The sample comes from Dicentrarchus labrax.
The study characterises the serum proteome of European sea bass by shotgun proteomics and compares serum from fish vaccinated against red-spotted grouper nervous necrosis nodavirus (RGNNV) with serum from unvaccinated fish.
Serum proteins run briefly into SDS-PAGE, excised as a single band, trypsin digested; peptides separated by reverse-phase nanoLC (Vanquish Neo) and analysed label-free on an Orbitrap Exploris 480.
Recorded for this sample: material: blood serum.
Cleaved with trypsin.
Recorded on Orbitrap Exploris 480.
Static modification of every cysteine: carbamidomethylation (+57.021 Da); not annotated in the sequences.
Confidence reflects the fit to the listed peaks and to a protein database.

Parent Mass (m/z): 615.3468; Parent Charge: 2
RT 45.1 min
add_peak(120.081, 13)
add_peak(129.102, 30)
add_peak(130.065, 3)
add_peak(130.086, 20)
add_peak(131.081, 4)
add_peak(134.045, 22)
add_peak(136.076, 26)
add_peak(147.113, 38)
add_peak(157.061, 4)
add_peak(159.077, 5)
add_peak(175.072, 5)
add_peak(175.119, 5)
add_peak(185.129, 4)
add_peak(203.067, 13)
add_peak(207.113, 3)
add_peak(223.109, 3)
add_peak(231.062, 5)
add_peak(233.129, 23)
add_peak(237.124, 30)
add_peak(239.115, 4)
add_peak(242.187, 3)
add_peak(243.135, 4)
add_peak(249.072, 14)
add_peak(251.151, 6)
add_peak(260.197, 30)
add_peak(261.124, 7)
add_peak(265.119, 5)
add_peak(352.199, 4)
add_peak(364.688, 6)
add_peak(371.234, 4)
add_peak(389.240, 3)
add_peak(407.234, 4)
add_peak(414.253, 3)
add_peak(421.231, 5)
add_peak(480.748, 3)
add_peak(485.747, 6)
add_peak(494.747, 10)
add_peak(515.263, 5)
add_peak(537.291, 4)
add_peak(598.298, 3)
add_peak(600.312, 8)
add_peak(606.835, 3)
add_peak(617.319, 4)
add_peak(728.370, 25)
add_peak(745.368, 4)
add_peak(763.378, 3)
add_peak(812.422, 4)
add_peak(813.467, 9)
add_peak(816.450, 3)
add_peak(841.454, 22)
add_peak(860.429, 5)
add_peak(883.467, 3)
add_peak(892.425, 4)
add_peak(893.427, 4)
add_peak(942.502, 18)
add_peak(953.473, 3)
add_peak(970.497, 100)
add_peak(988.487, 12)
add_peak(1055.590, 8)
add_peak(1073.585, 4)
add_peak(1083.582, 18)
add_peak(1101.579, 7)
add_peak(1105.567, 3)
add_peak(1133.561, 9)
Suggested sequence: SAVRGEQLEIK
Confidence: low
Lower-ranked matches: SAVRGEQIEIK [low]
Observed mass: 1228.679 Da
Peak annotations, taking the likeliest candidate:
mz,ion
129.102,y1-18
130.086,y1-17
131.081,a2
147.113,y1
159.077,b2
242.187,y2-18
243.135,int. LE
260.197,y2
364.688,b7^2+
371.234,y3-18
389.240,y3
421.231,b8^2+
485.747,b9^2+
600.312,b6
606.835,precursor-17^2+
728.370,b7
816.450,y7
841.454,b8
942.502,a9
953.473,b9-17
970.497,b9
1055.590,a10
1083.582,b10